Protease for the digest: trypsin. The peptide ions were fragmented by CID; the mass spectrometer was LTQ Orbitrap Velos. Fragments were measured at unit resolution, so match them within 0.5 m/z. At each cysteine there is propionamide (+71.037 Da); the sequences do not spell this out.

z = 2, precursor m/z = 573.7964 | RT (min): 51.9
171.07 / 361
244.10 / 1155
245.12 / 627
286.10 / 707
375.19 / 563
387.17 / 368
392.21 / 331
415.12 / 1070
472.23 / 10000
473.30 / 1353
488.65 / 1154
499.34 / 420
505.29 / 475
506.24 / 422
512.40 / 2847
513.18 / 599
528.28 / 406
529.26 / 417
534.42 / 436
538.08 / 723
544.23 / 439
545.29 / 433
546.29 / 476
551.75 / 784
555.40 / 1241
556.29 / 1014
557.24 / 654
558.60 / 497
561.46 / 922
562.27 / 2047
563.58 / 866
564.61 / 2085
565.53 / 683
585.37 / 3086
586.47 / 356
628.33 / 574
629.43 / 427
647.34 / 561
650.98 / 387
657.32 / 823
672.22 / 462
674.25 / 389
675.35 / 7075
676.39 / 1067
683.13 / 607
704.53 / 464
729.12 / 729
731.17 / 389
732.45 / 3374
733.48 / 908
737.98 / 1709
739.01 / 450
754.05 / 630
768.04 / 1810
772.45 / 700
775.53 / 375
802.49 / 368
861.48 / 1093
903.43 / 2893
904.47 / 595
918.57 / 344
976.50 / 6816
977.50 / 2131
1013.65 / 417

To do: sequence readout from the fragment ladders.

The 2+ precursor at m/z 573.7964 corresponds to a neutral mass of 1145.578 Da.

y series from the C-terminal end, starting value H2O + H+ (19.018):
y2 244.10: +225.08 = a mass that would fit K/Q + P
y3 375.19: +131.09 = M
y4 472.23: +97.04 = P
y5 585.37: +113.14 = L/I
y6 732.45: +147.08 = F
y7 861.48: +129.03 = E
y8 976.50: +115.02 = D
Spacing between the final y ion and MH+: 170.09 = a mass that would fit A + V, or G + L/I

The b ions, taken from the N-terminus, build up from a proton (1.007):
b2 171.07: +170.06 = a mass that would fit A + V, or G + L/I
b3 286.10: +115.03 = D
b4 415.12: +129.02 = E
b5 562.27: +147.15 = F
b6 675.35: +113.08 = L/I
b7 772.45: +97.10 = P
b8 903.43: +130.98 = M
Subtract the last b ion from the whole peptide (MH+, less water): 225.14 = a mass that would fit K/Q + P

Result: [170.06 Da]DEFLPM[225.08 Da], incomplete where a mass is shown. Leu and Ile weigh the same, so both are written L.

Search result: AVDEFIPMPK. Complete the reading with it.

170.06: AV, 170.106 by calculation
225.08: PK, 225.148 by calculation
Its calculated mass is 1145.579 Da, and the precursor gives 1145.578.

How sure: 99%
Peaks accounted for:
- b2, 171.07
- y2, 244.10
- b3, 286.10
- y3, 375.19
- a4, 387.17
- b4, 415.12
- y4, 472.23
- y4 13C, 473.30
- y8^2+, 488.65
- b5-H2O, 544.23
- b5, 562.27
- parent-H2O^2+, 564.61
- y5, 585.37
- y5 13C, 586.47
- a6, 647.34
- b6-H2O, 657.32
- b6, 675.35
- b6 13C, 676.39
- y6, 732.45
- y6 13C, 733.48
- b7, 772.45
- y7, 861.48
- b8, 903.43
- b8 13C, 904.47
- y8, 976.50
- y8 13C, 977.50